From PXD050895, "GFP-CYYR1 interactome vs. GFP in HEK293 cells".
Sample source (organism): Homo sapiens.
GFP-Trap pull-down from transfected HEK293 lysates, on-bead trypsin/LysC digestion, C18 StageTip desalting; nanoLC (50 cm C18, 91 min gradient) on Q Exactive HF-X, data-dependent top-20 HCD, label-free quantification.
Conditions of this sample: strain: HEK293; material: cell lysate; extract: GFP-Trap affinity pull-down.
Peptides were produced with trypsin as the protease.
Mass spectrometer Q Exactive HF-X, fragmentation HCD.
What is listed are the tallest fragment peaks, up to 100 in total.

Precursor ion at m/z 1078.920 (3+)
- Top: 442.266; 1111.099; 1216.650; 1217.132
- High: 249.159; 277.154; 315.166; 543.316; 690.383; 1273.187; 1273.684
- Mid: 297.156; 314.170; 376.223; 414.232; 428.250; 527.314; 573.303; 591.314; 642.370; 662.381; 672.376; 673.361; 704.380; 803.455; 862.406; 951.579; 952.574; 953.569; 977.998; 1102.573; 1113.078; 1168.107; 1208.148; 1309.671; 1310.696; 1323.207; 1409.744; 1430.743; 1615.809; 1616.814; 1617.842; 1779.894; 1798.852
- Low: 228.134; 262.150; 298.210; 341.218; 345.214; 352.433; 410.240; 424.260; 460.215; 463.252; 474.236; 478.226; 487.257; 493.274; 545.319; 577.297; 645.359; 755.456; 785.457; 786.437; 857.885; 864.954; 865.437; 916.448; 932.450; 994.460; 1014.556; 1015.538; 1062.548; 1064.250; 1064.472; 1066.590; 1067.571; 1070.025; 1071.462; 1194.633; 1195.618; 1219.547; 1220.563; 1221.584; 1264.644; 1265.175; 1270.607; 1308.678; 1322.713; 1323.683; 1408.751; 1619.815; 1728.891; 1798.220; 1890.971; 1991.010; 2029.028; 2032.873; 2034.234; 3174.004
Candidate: YIVSQVLPNPPQAVNNYKEEPVIVTPPTK
ID confidence: high
Modified residues: none; Formula: C149H236N36O44; Matched intensity: 62%; Bonds covered: 15 of 28; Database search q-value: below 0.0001; Source protein: Spindle and kinetochore-associated protein 3 (SKA3, Q8IX90); Taxon: Homo sapiens; Measured neutral mass: 3233.738 Da
Ions assigned: 228.134 [int(QV)]; 249.159 [a2]; 277.154 [b2]; 297.156 [int(PQA)]; 315.166 [int(VSQ)]; 341.218 [int(QVL)]; 345.214 [y3]; 376.223 [b3]; 414.232 [int(VSQV)]; 424.260 [y4-H2O]; 428.250 [int(IVSQ)]; 442.266 [y4]; 463.252 [b4]; 493.274 [int(PPQAV)]; 543.316 [y5]; 573.303 [b5-H2O]; 591.314 [b5]; 642.370 [y6]; 662.381 [a6]; 672.376 [b6-H2O]; 673.361 [b6-NH3]; 690.383 [b6]; 755.456 [y7]; 785.457 [b7-H2O]; 786.437 [b7-NH3]; 803.455 [b7]; 864.954 [y15 2+]; 951.579 [y9]; 952.574 [y9 iso1]; 1014.556 [b9]; 1102.573 [y20-NH3 2+]; 1111.099 [y20 2+]; 1168.107 [y21 2+]; 1208.148 [y22-NH3 2+]; 1216.650 [y22 2+]; 1273.187 [y23 2+]; 1273.684 [y23 2+ iso1]; 1322.713 [y24 2+]; 1323.207 [y24 2+ iso1]; 1728.891 [y15]